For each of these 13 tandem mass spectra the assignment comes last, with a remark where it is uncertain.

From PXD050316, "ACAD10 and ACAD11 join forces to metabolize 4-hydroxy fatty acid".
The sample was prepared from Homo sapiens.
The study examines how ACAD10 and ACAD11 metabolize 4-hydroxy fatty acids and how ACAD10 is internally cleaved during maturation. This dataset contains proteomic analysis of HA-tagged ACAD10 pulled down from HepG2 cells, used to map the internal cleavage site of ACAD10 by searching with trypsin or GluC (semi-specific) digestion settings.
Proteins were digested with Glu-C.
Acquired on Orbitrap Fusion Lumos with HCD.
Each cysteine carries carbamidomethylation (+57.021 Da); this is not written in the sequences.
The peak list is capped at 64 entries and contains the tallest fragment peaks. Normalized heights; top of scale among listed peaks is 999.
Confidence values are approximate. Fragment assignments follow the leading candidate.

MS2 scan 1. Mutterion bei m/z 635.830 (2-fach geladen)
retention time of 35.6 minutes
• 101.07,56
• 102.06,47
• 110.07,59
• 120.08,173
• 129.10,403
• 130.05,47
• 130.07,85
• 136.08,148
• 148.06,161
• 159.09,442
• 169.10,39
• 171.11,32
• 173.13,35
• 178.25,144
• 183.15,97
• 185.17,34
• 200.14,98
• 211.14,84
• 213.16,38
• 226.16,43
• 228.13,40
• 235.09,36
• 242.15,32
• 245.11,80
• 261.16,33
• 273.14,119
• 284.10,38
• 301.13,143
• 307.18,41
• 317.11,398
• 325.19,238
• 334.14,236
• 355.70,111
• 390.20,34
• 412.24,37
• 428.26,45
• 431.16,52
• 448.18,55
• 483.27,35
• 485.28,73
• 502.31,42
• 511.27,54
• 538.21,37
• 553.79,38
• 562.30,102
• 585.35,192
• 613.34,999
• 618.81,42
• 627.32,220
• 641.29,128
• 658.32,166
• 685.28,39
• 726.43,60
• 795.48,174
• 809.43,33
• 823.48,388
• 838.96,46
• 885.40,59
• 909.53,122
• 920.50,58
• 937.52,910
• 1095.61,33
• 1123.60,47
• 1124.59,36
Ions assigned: 101.07 [imm(Q)] | 102.06 [imm(E)] | 130.05 [y1-H2O] | 148.06 [y1] | 159.09 [imm(W)] | 171.11 [internal LG] | 183.15 [internal PL-CO] | 200.14 [internal LN-CO] | 211.14 [internal PL] | 228.13 [internal LN] | 273.14 [internal NW-CO] | 301.13 [internal NW] | 307.18 [b6++] | 325.19 [internal PLN] | 334.14 [y2] | 355.70 [b7++] | 412.24 [b8++] | 428.26 [b4] | 431.16 [y3-NH3] | 448.18 [y3] | 485.28 [b5] | 511.27 [internal PLNW] | 553.79 [b10-NH3++] | 562.30 [b10++] | 585.35 [a6] | 613.34 [b6] | 627.32 [parent-NH3++] | 641.29 [y5-NH3] | 658.32 [y5] | 795.48 [a8] | 823.48 [b8] | 909.53 [a9] | 920.50 [b9-NH3] | 937.52 [b9] | 1095.61 [a10] | 1123.60 [b10]
Top hit: RGTLGQPLNWE 0.98
Explained intensity: 72%
Cleavages seen: 7 of 10
Taxon: Homo sapiens
Measured neutral mass: 1269.645 Da

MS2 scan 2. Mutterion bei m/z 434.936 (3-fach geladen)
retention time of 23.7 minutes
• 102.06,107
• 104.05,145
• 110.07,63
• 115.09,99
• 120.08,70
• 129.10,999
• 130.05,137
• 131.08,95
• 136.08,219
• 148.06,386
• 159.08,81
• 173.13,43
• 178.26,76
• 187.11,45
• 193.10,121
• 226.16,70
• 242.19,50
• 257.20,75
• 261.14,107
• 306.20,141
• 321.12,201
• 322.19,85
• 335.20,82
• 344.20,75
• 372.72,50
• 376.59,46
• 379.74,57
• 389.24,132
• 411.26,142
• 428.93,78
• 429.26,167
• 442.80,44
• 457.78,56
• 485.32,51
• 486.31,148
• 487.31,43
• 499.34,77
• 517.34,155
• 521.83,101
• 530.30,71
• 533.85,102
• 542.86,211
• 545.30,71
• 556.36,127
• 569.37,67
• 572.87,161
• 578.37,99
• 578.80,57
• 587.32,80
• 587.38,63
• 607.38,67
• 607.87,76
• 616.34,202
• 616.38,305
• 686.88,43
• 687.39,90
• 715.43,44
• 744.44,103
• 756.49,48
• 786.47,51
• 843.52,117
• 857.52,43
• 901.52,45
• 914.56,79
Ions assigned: 102.06 [imm(E)] | 104.05 [imm(M)] | 130.05 [y1-H2O] | 131.08 [a2] | 148.06 [y1] | 159.08 [b2] | 242.19 [internal KI] | 257.20 [internal KK] | 261.14 [y2] | 335.20 [b6-H2O++] | 344.20 [b6++] | 389.24 [y3] | 411.26 [y10+++] | 428.93 [parent-H2O+++] | 429.26 [parent-NH3+++] | 457.78 [b8++] | 485.32 [internal SLRK] | 487.31 [internal KMVK] | 517.34 [y4] | 521.83 [b9++] | 556.36 [b5] | 569.37 [b10-H2O++] | 572.87 [y9++] | 578.37 [b10++] | 607.38 [y10-H2O++] | 607.87 [y10-NH3++] | 616.38 [y10++] | 687.39 [b6] | 786.47 [b7] | 857.52 [y7-H2O] | 914.56 [b8]
Top hit: ASLRKMVKKIE 0.90
Explained intensity: 47%
Cleavages seen: 8 of 10
Measured neutral mass: 1301.786 Da

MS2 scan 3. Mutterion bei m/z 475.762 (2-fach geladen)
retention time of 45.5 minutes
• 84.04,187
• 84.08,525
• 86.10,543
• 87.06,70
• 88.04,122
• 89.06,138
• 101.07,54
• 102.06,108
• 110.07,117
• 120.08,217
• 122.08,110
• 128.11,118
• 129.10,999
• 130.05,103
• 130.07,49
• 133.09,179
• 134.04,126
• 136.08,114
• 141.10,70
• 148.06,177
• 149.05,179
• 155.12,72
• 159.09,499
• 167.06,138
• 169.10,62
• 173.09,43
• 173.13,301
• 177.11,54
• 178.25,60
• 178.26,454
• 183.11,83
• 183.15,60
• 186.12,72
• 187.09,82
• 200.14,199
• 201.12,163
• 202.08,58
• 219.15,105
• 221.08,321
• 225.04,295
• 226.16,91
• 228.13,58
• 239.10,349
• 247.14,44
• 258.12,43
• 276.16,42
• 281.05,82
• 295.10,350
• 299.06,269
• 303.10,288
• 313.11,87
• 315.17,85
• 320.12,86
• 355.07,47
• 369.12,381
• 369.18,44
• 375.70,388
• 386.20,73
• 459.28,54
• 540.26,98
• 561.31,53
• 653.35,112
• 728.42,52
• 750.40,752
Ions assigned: no ion series assigned
Top hit: no reliable match
Measured neutral mass: 949.509 Da

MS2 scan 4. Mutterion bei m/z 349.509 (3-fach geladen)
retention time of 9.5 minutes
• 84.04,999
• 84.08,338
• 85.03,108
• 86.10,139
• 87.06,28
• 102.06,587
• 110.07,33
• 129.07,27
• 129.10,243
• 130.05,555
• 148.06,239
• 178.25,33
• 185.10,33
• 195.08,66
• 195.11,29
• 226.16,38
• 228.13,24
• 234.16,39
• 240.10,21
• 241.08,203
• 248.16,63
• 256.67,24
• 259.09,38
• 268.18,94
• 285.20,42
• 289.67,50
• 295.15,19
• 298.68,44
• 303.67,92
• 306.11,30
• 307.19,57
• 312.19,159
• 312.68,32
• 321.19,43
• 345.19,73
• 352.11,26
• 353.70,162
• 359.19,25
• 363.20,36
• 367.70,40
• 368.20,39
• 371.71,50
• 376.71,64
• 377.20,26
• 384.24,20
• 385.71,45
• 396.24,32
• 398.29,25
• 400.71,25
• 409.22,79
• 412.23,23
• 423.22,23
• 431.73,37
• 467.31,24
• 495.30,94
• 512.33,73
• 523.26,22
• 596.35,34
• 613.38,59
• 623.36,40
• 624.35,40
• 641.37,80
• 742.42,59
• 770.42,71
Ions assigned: 84.04 [imm(E-H2O)] | 84.08 [imm(K-NH3)] | 86.10 [imm(L/I)] | 87.06 [imm(N)] | 102.06 [imm(E)] | 130.05 [y1-H2O] | 148.06 [y1] | 248.16 [b4-NH3++] | 256.67 [b4++] | 259.09 [y2-H2O] | 268.18 [b2-NH3] | 285.20 [b2] | 312.19 [b5-H2O++] | 312.68 [b5-NH3++] | 321.19 [b5++] | 376.71 [b6-H2O++] | 377.20 [b6-NH3++] | 384.24 [internal RIN] | 385.71 [b6++] | 398.29 [b3] | 495.30 [b4-NH3] | 512.33 [b4] | 613.38 [a5] | 623.36 [b5-H2O] | 624.35 [b5-NH3] | 641.37 [b5] | 742.42 [a6] | 770.42 [b6]
Top hit: KRINEEEE 0.95
Explained intensity: 68%
Cleavages seen: 6 of 7
Taxon: Homo sapiens
Measured neutral mass: 1045.505 Da

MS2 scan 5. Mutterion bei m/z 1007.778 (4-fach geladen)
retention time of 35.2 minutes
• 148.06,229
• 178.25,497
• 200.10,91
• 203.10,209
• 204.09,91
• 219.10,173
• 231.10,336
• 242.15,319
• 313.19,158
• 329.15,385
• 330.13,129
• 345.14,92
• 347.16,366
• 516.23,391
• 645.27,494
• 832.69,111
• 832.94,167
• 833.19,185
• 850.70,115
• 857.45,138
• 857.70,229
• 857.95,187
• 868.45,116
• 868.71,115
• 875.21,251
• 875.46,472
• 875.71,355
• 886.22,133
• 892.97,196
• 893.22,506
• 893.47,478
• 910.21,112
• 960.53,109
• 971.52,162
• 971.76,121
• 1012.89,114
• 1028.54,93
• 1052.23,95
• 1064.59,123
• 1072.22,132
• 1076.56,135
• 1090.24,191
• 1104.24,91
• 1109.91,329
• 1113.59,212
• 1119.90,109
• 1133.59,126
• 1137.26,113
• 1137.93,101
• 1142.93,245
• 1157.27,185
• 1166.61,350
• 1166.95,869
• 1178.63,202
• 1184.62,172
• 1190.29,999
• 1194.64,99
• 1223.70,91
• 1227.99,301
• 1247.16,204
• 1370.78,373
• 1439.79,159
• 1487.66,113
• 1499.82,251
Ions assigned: 148.06 [y1] | 203.10 [a2] | 219.10 [y2] | 231.10 [b2] | 242.15 [internal VAA] | 313.19 [internal AIQ] | 329.15 [y3-H2O] | 330.13 [y3-NH3] | 345.14 [b3] | 347.16 [y3] | 1028.54 [b29+++] | 1072.22 [b30+++] | 1109.91 [b31+++] | 1142.93 [b32+++] | 1166.61 [b33+++] | 1166.95 [b33+++ iso1] | 1178.63 [b23++] | 1190.29 [b34+++] | 1227.99 [b35+++] | 1247.16 [b24++]
Top hit: TENSTSAPAAKPKRAKASKKSTDHPKYSDMIVAAIQAE 0.90
Explained intensity: 41%
Cleavages seen: 13 of 37
Taxon: Homo sapiens
Measured neutral mass: 4027.083 Da

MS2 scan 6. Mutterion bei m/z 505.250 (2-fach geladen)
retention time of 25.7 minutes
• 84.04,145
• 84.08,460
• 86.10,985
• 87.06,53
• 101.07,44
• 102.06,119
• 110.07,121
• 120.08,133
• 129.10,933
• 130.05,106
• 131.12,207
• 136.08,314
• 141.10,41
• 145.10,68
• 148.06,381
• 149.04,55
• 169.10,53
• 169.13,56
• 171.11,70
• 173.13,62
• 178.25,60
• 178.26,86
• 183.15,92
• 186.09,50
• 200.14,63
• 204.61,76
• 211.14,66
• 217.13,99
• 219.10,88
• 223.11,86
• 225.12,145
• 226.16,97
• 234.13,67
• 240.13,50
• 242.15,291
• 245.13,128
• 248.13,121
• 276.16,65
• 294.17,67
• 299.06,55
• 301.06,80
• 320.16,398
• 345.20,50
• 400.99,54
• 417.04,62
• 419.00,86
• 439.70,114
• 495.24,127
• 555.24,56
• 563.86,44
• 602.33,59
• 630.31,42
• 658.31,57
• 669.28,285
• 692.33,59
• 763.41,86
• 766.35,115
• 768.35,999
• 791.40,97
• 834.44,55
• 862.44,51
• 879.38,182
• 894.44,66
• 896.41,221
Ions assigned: no ion series assigned
Top hit: unidentified
Measured neutral mass: 1008.485 Da

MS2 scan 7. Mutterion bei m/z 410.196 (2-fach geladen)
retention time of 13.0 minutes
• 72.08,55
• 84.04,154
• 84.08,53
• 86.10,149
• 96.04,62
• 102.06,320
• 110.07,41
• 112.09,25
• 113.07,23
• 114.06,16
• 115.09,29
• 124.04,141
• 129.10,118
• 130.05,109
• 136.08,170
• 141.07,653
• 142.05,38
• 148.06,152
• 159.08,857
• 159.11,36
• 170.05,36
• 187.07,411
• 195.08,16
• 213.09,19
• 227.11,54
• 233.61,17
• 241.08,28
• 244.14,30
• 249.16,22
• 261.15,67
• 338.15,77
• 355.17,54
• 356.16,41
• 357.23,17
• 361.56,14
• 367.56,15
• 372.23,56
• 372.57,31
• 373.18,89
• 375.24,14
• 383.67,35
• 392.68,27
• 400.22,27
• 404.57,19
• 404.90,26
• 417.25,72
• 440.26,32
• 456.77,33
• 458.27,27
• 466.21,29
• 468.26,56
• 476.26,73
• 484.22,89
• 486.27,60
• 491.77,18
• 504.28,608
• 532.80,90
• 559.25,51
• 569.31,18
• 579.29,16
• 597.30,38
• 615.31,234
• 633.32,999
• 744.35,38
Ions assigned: 84.04 [imm(E-H2O)] | 86.10 [imm(L/I)] | 102.06 [imm(E)] | 112.09 [imm(R-NH3)] | 130.05 [y1-H2O] | 148.06 [y1] | 159.08 [a2] | 187.07 [b2] | 244.14 [internal SR] | 261.15 [y2] | 355.17 [internal ESR-H2O] | 357.23 [internal SRL] | 373.18 [internal ESR] | 400.22 [y3-NH3] | 417.25 [y3] | 486.27 [y4-H2O] | 504.28 [y4] | 559.25 [b5] | 615.31 [y5-H2O] | 633.32 [y5] | 744.35 [y6-H2O]
Top hit: GEESRLE 0.95
Explained intensity: 64%
Cleavages seen: 5 of 6
Taxon: Homo sapiens
Measured neutral mass: 818.377 Da

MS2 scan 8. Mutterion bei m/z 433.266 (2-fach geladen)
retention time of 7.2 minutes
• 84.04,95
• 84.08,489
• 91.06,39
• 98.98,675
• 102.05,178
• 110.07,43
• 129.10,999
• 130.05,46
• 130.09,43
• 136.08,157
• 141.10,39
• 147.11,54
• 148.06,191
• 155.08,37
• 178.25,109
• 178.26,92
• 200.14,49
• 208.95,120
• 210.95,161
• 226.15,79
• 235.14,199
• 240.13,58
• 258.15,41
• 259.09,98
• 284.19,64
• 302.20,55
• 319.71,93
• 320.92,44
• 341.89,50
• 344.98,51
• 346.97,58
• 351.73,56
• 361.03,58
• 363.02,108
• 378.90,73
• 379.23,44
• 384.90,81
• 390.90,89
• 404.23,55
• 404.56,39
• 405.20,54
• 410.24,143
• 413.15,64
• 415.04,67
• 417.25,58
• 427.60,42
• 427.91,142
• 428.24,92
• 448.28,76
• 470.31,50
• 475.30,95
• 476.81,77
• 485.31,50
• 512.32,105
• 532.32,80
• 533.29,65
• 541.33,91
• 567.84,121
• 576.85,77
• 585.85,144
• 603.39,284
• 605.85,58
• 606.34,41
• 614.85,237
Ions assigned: 84.08 [imm(K-NH3)] | 129.10 [y1-H2O] | 130.09 [y1-NH3] | 136.08 [imm(Y)] | 147.11 [y1] | 235.14 [a2] | 302.20 [y5++] | 351.73 [y6++] | 475.30 [y4] | 603.39 [y5]
Top hit: YVKARTK 0.85
Explained intensity: 33%
Cleavages seen: 4 of 6
Taxon: Homo sapiens
Measured neutral mass: 864.517 Da

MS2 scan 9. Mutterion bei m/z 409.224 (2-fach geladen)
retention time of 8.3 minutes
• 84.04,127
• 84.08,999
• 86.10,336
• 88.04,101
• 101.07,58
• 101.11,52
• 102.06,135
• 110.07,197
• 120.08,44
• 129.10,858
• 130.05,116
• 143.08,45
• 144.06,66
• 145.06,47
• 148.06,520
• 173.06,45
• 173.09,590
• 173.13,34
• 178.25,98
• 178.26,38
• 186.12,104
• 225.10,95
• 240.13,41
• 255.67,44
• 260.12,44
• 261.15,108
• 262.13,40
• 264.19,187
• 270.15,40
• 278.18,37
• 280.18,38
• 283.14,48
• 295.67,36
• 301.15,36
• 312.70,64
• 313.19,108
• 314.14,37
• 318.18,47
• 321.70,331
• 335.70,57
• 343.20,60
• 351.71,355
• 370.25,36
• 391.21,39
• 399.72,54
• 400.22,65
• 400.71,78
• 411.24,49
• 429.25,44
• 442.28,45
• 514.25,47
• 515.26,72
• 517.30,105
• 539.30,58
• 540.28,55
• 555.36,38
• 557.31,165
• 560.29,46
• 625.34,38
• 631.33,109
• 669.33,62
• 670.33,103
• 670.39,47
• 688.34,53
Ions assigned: 84.04 [imm(E-H2O)] | 84.08 [imm(K-NH3)] | 86.10 [imm(L/I)] | 88.04 [a1] | 101.07 [imm(Q)] | 101.11 [imm(K)] | 102.06 [imm(E)] | 130.05 [y1-H2O] | 145.06 [a2] | 148.06 [y1] | 173.06 [b2] | 261.15 [y2] | 270.15 [b5-H2O++] | 283.14 [b3-H2O] | 301.15 [b3] | 335.70 [b6++] | 343.20 [y6-NH3++] | 351.71 [y6++] | 370.25 [internal KQL] | 400.22 [parent-H2O++] | 400.71 [parent-NH3++] | 411.24 [b4-H2O] | 429.25 [b4] | 442.28 [internal GKKQ] | 517.30 [y4] | 539.30 [b5-H2O] | 540.28 [b5-NH3] | 557.31 [b5] | 670.39 [b6]
Top hit: DGKKQLE 0.90
Explained intensity: 51%
Cleavages seen: 6 of 6
Taxon: Homo sapiens
Measured neutral mass: 816.433 Da

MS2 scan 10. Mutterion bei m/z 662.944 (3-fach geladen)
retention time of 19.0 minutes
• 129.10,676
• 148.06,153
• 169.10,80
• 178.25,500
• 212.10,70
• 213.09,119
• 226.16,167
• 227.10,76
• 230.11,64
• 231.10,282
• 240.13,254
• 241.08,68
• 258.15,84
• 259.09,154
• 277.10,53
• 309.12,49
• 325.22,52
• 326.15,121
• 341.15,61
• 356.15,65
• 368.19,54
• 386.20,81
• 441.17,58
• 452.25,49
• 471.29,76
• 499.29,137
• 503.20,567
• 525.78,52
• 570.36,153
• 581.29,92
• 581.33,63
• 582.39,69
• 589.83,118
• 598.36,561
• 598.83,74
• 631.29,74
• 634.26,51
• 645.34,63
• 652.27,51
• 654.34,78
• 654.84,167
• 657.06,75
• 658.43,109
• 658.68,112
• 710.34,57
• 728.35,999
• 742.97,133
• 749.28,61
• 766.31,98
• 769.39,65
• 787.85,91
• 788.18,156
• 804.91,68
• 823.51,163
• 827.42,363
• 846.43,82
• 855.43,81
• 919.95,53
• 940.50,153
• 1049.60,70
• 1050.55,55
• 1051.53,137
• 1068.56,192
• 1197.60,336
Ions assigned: no ion series assigned
Top hit: none found
Measured neutral mass: 1985.810 Da

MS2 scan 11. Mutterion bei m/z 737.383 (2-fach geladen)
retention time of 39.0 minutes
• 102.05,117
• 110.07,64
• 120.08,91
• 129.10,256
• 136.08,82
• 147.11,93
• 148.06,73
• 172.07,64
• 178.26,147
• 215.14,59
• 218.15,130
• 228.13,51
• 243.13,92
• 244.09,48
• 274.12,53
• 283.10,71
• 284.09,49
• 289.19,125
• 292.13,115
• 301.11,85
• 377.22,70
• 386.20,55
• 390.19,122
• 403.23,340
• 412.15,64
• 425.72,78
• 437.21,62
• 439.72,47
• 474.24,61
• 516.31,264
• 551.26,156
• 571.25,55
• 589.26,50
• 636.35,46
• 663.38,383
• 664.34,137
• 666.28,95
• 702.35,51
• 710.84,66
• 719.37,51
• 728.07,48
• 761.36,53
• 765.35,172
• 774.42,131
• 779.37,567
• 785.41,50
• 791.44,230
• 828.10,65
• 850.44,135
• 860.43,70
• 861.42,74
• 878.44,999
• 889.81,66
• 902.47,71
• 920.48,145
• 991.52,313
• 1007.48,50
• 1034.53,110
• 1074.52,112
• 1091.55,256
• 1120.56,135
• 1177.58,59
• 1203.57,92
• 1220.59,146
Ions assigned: no ion series assigned
Top hit: not identified
Measured neutral mass: 1472.751 Da

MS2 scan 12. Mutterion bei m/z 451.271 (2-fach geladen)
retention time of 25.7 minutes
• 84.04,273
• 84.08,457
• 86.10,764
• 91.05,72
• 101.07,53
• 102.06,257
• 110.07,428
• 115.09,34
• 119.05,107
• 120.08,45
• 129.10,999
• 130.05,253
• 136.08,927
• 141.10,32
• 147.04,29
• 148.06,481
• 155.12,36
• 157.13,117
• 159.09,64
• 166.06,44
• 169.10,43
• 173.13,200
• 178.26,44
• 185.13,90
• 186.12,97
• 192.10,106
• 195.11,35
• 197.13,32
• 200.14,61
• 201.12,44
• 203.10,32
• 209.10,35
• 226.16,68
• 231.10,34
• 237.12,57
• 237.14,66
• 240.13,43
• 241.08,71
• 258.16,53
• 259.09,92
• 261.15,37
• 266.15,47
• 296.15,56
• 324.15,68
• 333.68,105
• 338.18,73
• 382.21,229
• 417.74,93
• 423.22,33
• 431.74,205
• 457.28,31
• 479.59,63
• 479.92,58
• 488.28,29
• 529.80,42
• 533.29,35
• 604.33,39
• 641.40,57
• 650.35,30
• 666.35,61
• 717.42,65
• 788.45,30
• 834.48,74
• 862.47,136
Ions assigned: 84.04 [imm(E-H2O)] | 84.08 [imm(K-NH3)] | 86.10 [imm(L/I)] | 101.07 [imm(Q)] | 102.06 [imm(E)] | 130.05 [y1-H2O] | 148.06 [y1] | 157.13 [a2] | 185.13 [b2] | 261.15 [y2] | 457.28 [internal LKQS] | 604.33 [y5] | 641.40 [b6] | 717.42 [y6] | 788.45 [y7]
Top hit: LALKQSLE 0.80
Measured neutral mass: 900.527 Da

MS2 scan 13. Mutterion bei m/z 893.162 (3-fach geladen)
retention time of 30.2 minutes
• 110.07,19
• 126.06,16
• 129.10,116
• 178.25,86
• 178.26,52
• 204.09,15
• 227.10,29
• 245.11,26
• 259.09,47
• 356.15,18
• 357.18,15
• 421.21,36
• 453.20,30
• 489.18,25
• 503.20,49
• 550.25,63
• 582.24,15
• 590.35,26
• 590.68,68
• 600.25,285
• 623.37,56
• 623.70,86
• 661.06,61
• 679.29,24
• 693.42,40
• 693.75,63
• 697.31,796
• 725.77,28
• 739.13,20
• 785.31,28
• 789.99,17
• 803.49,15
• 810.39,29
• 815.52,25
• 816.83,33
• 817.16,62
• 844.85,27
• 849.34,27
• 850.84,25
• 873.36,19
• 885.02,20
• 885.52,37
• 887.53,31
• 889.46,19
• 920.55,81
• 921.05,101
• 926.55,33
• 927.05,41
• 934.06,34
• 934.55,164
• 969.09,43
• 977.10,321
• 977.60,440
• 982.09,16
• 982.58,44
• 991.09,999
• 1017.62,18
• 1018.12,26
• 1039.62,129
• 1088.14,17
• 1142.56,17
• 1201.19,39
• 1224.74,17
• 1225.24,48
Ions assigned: 227.10 [internal PE] | 259.09 [y2-H2O] | 356.15 [internal PEE] | 421.21 [internal PPPE] | 453.20 [internal PPEE] | 503.20 [y4] | 550.25 [internal PPPEE] | 582.24 [y5-H2O] | 600.25 [y5] | 679.29 [y6-H2O] | 697.31 [y6] | 803.49 [b15++] | 810.39 [y7] | 885.02 [b16++] | 885.52 [b16++ iso1] | 934.55 [b17++] | 982.09 [b18-H2O++] | 982.58 [b18-NH3++] | 991.09 [b18++] | 1039.62 [b19++] | 1088.14 [b20++] | 1201.19 [b22++]
Top hit: RTISKPKGSVRAPQVYVLPPPEEE 0.90
Explained intensity: 55%
Cleavages seen: 7 of 23
Measured neutral mass: 2676.464 Da